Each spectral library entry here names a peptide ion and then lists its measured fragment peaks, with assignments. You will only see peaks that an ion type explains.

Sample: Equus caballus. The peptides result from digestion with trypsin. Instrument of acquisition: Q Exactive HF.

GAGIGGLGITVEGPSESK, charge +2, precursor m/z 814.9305
• 130.09	9 y1-NH3+
• 147.11	16 y1+
• 186.09	49 b3+
• 234.14	18 y2+
• 285.16	15 int(GIGG)
• 547.27	43 y5+
• 604.29	100 y6+
• 733.34	70 y7+
• 832.40	19 y8+
• 933.45	78 y9+
• 1103.56	44 y11+
• 1330.68	38 y14+
Estimated probability: 0.99